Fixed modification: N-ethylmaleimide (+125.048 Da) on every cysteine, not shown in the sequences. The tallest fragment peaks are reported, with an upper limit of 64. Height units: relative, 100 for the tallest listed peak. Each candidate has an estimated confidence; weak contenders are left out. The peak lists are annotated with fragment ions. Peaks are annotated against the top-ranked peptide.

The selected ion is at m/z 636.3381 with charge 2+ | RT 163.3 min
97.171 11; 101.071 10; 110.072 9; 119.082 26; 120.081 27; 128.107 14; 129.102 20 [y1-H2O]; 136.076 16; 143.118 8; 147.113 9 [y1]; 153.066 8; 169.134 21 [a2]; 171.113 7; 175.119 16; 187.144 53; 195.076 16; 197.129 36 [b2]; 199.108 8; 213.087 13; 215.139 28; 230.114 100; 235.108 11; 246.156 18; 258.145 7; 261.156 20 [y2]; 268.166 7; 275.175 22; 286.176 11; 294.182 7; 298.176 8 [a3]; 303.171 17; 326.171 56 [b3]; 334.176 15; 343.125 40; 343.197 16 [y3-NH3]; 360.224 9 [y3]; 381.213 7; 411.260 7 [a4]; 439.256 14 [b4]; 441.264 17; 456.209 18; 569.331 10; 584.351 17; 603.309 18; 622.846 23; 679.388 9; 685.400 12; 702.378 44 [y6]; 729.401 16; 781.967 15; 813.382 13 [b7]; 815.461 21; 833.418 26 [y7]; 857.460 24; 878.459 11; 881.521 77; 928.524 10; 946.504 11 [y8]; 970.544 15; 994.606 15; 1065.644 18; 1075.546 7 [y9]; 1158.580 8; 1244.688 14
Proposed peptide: [Delta:H(2)C(2)]-IGELMNEVVNK
Reliability: moderate
Measured neutral mass: 1270.662 Da

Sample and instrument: Species: Drosophila melanogaster. The sample: strain: S2R+; material: cells; genotype: control knockdown (lacZ dsRNA). Proteins were proteolysed with trypsin. Fragmentation by HCD; spectra measured on Q Exactive Plus.